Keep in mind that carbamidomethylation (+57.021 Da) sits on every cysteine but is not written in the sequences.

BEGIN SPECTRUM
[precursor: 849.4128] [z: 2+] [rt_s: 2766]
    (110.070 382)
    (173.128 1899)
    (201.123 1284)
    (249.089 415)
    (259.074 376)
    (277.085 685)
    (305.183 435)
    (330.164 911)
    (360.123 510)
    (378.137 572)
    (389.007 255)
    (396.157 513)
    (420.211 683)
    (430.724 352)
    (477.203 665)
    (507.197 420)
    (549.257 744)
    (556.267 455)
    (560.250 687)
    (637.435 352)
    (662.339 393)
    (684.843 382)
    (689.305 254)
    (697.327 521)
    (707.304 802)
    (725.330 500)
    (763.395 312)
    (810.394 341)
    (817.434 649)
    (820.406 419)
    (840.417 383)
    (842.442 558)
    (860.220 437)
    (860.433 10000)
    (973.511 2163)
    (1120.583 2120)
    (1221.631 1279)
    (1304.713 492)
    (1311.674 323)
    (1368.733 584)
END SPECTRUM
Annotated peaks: 305.183 y(3) +TGK | 420.211 y(4) +D | 549.257 y(5) +E | 662.339 y(6) +I | 763.395 y(7) +T | 860.433 y(8) +P | 430.724 y(8)²⁺ | 973.511 y(9) +I | 1120.583 y(10) +F | 1221.631 y(11) +T | 684.843 y(12)²⁺ +M(+15.99) | 201.123 b(2) +SL | 330.164 b(3) +E | 477.203 b(4) +M(+15.99) | 725.330 b(6) +TF | 842.442 y(8)-H2O | 560.250 b(5)-H2O | 707.304 b(6)-H2O | 820.406 b(7)-H2O | 173.128 a(2) | 697.327 a(6) | 840.417 parent-H2O²⁺ | 249.089 M(+15.99)T internal | 259.074 EM(+15.99)-H2O internal | 277.085 EM(+15.99) internal | 360.123 EM(+15.99)T-H2O internal | 378.137 EM(+15.99)T internal | 396.157 M(+15.99)TF internal | 556.267 PTIED internal
Likeliest peptide: SLEM(+15.99)TFIPTIEDTGK
Estimated confidence: 99%
Lower-ranked matches: n/a
Formula: C74H120N16O27S | Source protein: Vascular cell adhesion protein 1 (VCAM1, P19320) | Residues: 465-479 | Organism: Homo sapiens | Residues whose order the peaks leave open: S1-L2, T13-K15

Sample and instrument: Source species: Homo sapiens. Digested with trypsin. The data were collected using HCD fragmentation.